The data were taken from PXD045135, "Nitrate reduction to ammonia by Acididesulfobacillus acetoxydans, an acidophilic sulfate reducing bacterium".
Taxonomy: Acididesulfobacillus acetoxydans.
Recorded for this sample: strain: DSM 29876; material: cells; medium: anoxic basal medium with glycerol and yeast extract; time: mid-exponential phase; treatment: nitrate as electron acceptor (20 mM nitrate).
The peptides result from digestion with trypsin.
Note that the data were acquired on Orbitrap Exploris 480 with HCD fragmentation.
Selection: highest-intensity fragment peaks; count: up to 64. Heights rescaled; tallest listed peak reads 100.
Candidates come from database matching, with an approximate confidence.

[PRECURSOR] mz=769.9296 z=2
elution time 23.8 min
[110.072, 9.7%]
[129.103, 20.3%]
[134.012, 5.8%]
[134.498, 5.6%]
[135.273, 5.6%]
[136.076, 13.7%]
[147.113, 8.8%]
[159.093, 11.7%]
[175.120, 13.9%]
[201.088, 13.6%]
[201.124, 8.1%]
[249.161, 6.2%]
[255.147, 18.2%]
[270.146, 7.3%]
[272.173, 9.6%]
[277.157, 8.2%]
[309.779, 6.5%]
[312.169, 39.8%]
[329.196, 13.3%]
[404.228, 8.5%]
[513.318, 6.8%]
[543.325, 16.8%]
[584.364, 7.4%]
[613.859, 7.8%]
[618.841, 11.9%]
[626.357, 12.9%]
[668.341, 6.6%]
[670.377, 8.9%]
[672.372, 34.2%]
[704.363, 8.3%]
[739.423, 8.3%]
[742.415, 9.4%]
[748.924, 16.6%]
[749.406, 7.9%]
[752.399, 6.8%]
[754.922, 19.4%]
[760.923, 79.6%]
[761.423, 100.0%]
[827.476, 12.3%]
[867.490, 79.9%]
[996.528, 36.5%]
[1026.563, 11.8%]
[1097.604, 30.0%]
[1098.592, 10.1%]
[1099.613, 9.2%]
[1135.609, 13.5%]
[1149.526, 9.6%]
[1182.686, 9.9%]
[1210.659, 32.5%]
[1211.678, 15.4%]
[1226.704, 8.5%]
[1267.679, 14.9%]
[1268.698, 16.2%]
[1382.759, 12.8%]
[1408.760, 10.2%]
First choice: ISSVREPWAAIGPR (confident, 99%)
Mods: none
Error: +5.3 ppm
Explained intensity: 59%
Backbone bonds with an ion: 8 of 13
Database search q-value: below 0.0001
From protein: Prephenate dehydratase (pheA, A0A8S0Y2P9)
Taxon: Acididesulfobacillus acetoxydans
Annotated peaks: [(159.093, "immonium W"), (175.120, "y1+"), (201.124, "b2+"), (255.147, "y2-NH3+"), (270.146, "b3-H2O+"), (272.173, "y2+"), (312.169, "y3-NH3+"), (329.196, "y3+"), (513.318, "y5+"), (543.325, "b5+"), (626.357, "y11++"), (672.372, "b6+"), (752.399, "b7-NH3+"), (760.923, "p-H2O++"), (761.423, "p-NH3++"), (867.490, "y8+"), (996.528, "y9+"), (1135.609, "y10-NH3+"), (1210.659, "b11+"), (1267.679, "b12+")]